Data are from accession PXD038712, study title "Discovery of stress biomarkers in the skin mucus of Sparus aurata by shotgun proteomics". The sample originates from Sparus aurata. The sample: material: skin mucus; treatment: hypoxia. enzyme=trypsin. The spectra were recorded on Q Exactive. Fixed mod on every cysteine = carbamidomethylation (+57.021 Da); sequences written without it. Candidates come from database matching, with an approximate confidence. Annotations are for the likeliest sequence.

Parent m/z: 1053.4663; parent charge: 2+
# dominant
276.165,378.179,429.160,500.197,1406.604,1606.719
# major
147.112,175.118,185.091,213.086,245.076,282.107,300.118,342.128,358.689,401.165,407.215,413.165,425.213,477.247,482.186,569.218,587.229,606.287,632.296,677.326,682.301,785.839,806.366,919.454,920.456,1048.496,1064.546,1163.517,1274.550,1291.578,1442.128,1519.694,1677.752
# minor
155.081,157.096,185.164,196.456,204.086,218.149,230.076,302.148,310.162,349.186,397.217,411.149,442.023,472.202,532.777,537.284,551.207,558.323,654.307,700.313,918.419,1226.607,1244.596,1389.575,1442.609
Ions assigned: {"147.112": "y1", "157.096": "a2", "185.091": "b2", "213.086": "int PD", "218.149": "y2", "245.076": "int DE", "282.107": "b3-H2O", "300.118": "b3", "342.128": "int PDE", "378.179": "y3", "401.165": "a4", "411.149": "b4-H2O", "413.165": "int PDEA", "429.160": "b4", "472.202": "a5", "477.247": "y4", "482.186": "b5-H2O", "500.197": "b5", "569.218": "b6-H2O", "587.229": "b6", "606.287": "y5", "677.326": "y6", "682.301": "b7-H2O", "700.313": "b7", "806.366": "y7", "919.454": "y8", "920.456": "y8 13C", "1048.496": "y9", "1163.517": "y10", "1274.550": "y11-NH3", "1291.578": "y11", "1389.575": "y12-NH3", "1406.604": "y12", "1519.694": "y13", "1606.719": "y14", "1677.752": "y15"}
Likeliest peptide: SPDEASIDQDELEAEVCAK (99%)
Mass error: +3.5 ppm; Cleavages seen: 17 of 18; From protein: Alpha-2-macroglobulin bait region domain-containing protein (LOC115568978, A0A671UBV1); Protein positions: 229-247; Measured neutral mass: 2104.918 Da